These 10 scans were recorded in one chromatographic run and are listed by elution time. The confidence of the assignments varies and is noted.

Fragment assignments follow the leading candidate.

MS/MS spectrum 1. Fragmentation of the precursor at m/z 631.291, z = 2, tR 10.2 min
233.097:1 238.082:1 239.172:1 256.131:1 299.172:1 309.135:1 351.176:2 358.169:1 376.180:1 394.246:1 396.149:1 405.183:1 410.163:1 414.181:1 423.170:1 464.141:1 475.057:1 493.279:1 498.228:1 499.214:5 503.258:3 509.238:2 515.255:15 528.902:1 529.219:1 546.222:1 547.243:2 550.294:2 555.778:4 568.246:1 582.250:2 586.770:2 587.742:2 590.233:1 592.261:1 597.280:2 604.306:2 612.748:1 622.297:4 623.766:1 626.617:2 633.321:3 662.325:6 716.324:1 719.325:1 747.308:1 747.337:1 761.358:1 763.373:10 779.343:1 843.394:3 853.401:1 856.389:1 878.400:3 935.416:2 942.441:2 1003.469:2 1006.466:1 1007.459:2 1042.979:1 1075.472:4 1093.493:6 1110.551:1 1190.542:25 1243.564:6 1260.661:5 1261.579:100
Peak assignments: 1261.579 p, 1190.542 y11, 515.255 y4, 763.373 y6, 1093.493 y10, 662.325 y5, 499.214 b6, 622.297 p-H2O^2, 1075.472 y10-H2O, 878.400 y7, 935.416 y8, 586.770 y11-H2O^2, 547.243 y10^2, 582.250 b7-H2O, 1006.466 y9, 498.228 y4-NH3, 747.337 b8, 256.131 b3
Assignment: APSAGDTFPQDR
Match confidence: 0.99
Calculated monoisotopic mass: 1260.5735 Da
Matched intensity: 70%
Protein: TPR repeat-containing protein (Amuc_0466, B2UNJ2)
Observed mass: 1260.567 Da

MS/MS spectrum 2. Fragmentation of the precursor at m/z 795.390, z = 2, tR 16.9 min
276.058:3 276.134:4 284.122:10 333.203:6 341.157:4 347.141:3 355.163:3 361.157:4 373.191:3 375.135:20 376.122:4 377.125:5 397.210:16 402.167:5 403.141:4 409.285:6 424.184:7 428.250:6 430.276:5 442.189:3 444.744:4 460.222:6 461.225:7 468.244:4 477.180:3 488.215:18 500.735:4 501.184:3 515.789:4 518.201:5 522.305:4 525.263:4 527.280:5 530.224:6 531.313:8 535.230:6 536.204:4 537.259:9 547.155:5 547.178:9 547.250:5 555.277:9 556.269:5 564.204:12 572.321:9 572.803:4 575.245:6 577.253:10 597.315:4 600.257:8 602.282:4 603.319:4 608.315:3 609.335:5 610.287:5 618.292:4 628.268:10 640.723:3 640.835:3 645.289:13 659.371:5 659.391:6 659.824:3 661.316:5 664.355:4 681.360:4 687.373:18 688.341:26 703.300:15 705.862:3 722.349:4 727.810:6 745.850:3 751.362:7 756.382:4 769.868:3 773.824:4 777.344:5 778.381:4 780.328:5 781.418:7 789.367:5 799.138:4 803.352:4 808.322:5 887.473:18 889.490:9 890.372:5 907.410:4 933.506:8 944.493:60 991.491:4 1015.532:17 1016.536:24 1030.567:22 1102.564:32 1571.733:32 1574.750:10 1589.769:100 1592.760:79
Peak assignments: 1589.769 p, 944.493 y9, 1102.564 y11, 688.341 y13^2, 375.135 b3, 887.473 y8, 488.215 b4, 1015.532 y10, 703.300 b7, 628.268 b6-H2O, 575.245 b5, 460.222 a4, 430.276 y4, 547.250 a5, 347.141 a3, 745.850 y14^2
Assignment: VN(+0.98)C(+57.02)ISAGPMQTLAAR
Match confidence: 0.99
Calculated monoisotopic mass: 1588.7701 Da
Matched intensity: 36%
Protein: Enoyl-[acyl-carrier-protein] reductase [NADH] (Amuc_1642, B2UM18)
Observed mass: 1588.765 Da

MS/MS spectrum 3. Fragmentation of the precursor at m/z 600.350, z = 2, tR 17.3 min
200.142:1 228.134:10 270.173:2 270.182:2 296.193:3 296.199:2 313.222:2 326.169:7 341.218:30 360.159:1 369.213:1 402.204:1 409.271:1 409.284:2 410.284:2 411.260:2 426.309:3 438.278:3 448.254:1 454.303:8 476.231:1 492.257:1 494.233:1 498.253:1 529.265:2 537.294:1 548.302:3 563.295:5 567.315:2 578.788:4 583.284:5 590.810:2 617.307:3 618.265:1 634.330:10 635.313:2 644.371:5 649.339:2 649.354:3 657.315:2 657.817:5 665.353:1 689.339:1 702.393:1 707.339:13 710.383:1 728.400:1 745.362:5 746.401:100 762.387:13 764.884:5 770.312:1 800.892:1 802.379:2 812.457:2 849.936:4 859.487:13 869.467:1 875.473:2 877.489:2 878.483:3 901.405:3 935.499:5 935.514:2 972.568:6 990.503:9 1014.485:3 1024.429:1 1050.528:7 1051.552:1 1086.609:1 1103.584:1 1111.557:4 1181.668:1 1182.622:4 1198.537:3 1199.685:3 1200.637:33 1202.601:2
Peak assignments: 746.401 y8, 341.218 b3, 859.487 y9, 228.134 b2, 454.303 b4, 972.568 y10, 548.302 y6, 426.309 a4, 649.354 y7, 313.222 a3, 200.142 a2, 728.400 y8-H2O, 1086.609 y11
Assignment: INIIPTTTGAAK
Match confidence: 0.99
Calculated monoisotopic mass: 1198.6921 Da
Matched intensity: 44%
Protein: Glyceraldehyde-3-phosphate dehydrogenase (Amuc_1417, B2UKW7)
Observed mass: 1198.685 Da

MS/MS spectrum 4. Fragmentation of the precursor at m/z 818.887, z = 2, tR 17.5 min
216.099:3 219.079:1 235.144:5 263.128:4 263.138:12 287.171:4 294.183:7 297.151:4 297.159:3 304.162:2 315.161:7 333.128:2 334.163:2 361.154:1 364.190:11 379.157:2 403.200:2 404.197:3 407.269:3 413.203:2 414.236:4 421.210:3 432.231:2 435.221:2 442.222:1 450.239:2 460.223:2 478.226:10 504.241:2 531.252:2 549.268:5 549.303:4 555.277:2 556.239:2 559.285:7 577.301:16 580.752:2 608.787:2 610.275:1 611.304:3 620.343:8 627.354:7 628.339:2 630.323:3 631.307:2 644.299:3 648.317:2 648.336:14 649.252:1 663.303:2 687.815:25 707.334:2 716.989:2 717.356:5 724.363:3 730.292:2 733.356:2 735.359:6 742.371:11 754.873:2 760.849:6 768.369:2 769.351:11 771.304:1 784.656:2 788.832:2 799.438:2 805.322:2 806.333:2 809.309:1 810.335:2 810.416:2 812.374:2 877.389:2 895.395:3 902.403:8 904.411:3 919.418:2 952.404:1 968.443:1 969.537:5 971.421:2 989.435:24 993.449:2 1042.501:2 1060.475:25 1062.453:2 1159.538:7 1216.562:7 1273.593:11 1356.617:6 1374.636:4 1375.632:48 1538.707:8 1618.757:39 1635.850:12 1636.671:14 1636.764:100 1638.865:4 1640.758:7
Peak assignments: 1636.764 p, 687.815 y13^2, 1060.475 y9, 989.435 y8, 577.301 b6, 648.336 b7, 263.138 b2, 1273.593 y12, 364.190 b3, 769.351 y14^2, 742.371 y6, 478.226 b5, 620.343 a7, 902.403 y7, 294.183 y2, 1159.538 y10, 1216.562 y11, 627.354 y5, 559.285 b6-H2O, 1356.617 y13-H2O, 760.849 y14-NH3^2, 735.359 b8, 717.356 b8-H2O, 235.144 a2, 549.303 a6, 1374.636 y13, 630.323 b7-H2O, 216.099 TGG internal, 407.269 y3, 895.395 b9, 421.210 b4, 403.200 b4-H2O, 460.223 b5-H2O, 971.421 y8-H2O, 608.787 y11^2, 877.389 b9-H2O
Assignment: VYTGGVASC(+57.02)N(+0.98)GYLFK
Match confidence: 0.95
Calculated monoisotopic mass: 1635.7603 Da
Matched intensity: 60%
Protein: Beta-lactamase domain protein (Amuc_2026, B2UP65)
Observed mass: 1635.759 Da

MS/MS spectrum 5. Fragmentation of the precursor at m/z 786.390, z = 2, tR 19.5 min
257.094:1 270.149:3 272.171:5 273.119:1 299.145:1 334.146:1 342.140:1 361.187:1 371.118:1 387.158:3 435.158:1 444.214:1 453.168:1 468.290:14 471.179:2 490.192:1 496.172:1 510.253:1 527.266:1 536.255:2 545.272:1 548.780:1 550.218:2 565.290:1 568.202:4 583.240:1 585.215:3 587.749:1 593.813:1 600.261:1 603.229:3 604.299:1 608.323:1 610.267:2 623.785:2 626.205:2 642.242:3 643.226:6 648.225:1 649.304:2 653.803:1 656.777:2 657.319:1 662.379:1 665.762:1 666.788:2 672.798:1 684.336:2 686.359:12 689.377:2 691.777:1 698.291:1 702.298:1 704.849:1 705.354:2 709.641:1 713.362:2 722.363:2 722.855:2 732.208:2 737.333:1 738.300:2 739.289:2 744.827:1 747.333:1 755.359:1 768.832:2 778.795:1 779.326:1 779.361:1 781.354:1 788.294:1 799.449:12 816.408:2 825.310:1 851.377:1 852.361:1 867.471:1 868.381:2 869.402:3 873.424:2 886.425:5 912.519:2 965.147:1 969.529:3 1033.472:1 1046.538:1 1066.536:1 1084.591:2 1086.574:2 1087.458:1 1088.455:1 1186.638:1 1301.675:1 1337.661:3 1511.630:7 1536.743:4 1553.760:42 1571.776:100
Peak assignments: 1571.776 p, 468.290 y4, 686.359 y5, 799.449 y6, 643.226 b7-NH3, 886.425 b9, 272.171 y2, 869.402 b9-NH3, 585.215 b6-H2O, 603.229 b6, 642.242 b7-H2O, 387.158 b4, 912.519 y7, 722.363 y13^2, 713.362 y13-H2O^2, 1084.591 y9, 471.179 b5-NH3, 1088.455 b10-NH3 M+1, 1087.458 b10-NH3, 273.119 b3
Assignment: QSGNTDGLIW(+31.99)PVPR
Match confidence: 0.90
Calculated monoisotopic mass: 1570.7740 Da
Matched intensity: 53%
Protein: 5-oxopent-3-ene-1,2,5-tricarboxylate decarboxylase (Amuc_0064, B2ULC0)
Observed mass: 1570.765 Da

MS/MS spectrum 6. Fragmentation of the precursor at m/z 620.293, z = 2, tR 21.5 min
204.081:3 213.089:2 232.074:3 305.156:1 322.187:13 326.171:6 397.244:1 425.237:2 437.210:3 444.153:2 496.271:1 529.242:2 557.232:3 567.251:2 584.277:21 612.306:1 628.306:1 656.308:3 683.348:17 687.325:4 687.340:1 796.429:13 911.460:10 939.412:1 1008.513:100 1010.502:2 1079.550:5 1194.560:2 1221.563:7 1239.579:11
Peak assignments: 1008.513 y8, 584.277 y4, 683.348 y5, 796.429 y6, 322.187 y2, 1239.579 p, 911.460 y7, 326.171 PDL internal, 1079.550 y9, 204.081 a2, 656.308 b6, 232.074 b2, 437.210 y3, 557.232 b5, 444.153 b4, 567.251 y4-NH3, 425.237 PDLV internal, 529.242 a5, 305.156 y2-NH3, 628.306 a6
Assignment: C(+57.02)APDLVFDFR
Match confidence: 0.50
Runners-up: C(+57.02)APDIVFDFR, 0.50
The I/L forms fit the peaks equally well.
Observed mass: 1238.571 Da

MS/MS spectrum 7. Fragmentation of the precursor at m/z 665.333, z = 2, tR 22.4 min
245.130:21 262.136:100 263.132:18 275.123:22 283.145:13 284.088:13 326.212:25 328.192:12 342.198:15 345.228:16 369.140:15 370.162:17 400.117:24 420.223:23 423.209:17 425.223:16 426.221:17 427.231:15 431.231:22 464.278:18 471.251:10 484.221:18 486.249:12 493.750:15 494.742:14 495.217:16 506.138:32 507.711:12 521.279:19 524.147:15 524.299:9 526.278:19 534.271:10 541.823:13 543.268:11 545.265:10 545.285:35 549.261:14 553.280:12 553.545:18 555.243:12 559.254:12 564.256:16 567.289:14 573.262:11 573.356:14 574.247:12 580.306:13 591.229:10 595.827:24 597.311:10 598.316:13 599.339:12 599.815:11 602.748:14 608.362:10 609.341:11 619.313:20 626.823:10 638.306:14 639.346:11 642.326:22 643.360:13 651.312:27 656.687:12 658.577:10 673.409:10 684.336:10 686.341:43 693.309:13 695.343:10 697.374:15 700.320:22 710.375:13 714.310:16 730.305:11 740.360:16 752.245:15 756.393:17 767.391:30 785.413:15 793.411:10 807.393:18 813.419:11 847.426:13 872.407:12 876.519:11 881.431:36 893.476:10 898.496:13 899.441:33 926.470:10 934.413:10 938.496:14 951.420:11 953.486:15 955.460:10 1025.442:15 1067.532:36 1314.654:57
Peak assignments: 686.341 b7, 881.431 b9-H2O, 1067.532 b11, 899.441 b9, 767.391 b8-H2O, 431.231 y4, 245.130 y2-H2O, 785.413 b8, 555.243 b6-H2O, 573.262 b6, 545.265 y5
Assignment: SALEGDLVNPAPF
Match confidence: 0.70
Runners-up: other, 0.30
Observed mass: 1328.651 Da

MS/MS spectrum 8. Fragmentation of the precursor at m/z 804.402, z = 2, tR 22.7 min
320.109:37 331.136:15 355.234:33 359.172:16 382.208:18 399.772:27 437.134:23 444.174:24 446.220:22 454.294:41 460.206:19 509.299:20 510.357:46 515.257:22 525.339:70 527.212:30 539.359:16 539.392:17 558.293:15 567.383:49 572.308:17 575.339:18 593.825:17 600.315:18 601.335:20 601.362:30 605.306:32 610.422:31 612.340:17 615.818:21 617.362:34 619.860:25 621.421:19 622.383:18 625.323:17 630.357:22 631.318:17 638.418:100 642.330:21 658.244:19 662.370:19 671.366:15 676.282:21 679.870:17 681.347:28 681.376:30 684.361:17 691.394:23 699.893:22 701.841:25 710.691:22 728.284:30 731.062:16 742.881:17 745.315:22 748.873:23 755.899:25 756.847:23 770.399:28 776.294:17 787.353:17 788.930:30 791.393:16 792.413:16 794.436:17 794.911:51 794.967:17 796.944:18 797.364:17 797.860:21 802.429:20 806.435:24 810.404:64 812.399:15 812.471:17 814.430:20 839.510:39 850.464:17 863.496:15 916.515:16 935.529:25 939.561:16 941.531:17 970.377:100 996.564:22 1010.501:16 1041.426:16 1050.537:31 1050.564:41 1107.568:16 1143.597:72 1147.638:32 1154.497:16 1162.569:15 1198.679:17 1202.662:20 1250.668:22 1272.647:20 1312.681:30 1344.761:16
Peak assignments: 638.418 b6, 970.377 y8, 567.383 b5, 454.294 b4, 355.234 b3, 610.422 a6, 444.174 y3, 539.392 a5, 1154.497 y10, 1041.426 y9
Assignment: LLQVLAPDEQGFYD
Match confidence: 0.55
Runners-up: other, 0.45
Observed mass: 1606.789 Da

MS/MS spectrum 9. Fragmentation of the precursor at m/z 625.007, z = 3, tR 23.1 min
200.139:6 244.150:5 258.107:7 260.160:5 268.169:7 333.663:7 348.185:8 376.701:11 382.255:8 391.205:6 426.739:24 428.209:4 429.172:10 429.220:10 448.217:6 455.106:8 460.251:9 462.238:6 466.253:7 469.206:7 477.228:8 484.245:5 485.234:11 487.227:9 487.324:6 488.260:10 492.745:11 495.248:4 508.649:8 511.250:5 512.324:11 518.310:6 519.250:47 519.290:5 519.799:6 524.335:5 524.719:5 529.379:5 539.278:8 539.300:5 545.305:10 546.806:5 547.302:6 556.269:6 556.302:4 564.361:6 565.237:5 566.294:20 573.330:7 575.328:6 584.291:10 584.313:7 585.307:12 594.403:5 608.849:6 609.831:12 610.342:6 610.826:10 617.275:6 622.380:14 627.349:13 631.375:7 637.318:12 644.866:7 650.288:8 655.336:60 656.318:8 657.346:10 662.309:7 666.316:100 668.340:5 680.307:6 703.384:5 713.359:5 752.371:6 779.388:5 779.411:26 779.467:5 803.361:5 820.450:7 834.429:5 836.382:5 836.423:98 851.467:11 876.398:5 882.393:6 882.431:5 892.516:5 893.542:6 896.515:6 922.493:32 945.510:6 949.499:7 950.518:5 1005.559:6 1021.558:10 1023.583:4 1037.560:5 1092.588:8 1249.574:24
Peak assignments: 666.316 y6, 836.423 y8, 655.336 b6, 519.250 y5, 922.493 b9, 779.411 y7, 566.294 b5-H2O, 637.318 b6-H2O, 485.234 b4, 851.467 b8, 1092.588 b11, 584.313 b5, 466.253 y9-H2O^2, 258.107 QE internal, 333.663 y6^2, 949.499 y9, 608.849 y12^2, 200.139 a2, 448.217 y4, 834.429 b8-NH3, 428.209 QEVA internal
Assignment: QVQEVAPVALGIFASGER isolated at M+2
Match confidence: 0.99
Calculated monoisotopic mass: 1869.9949 Da
Matched intensity: 46%
Protein: Uncharacterized protein (Amuc_0476, B2UNU4)
Observed mass: 1871.999 Da (M+2 peak)

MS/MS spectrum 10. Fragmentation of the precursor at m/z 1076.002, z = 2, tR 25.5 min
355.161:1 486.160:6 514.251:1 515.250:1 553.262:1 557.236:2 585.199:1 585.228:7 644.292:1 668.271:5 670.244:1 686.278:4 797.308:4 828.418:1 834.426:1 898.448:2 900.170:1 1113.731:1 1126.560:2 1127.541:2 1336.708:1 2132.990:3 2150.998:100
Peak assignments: 2150.998 p, 585.228 b6, 486.160 b5, 668.271 b7-H2O, 797.308 b8-H2O, 686.278 b7, 898.448 y8, 1126.560 y10, 557.236 a6, 514.251 y4
Assignment: C(+39.99)GIGDVTEPLPMAAIEAMHR
Match confidence: 0.35
Runners-up: other, 0.65
Observed mass: 2149.989 Da

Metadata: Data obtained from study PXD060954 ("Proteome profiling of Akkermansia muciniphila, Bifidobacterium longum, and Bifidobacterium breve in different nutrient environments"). The biological material was derived from Akkermansia muciniphila ATCC BAA-835. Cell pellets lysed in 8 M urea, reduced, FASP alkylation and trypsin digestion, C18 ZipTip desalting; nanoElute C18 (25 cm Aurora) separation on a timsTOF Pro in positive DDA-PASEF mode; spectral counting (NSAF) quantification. Recorded for this sample: strain: ATCC BAA-835; treatment: monoculture; medium: BHI base medium; material: cell pellet; time: 24 h. Proteolysis: trypsin. Spectra were acquired on timsTOF Pro.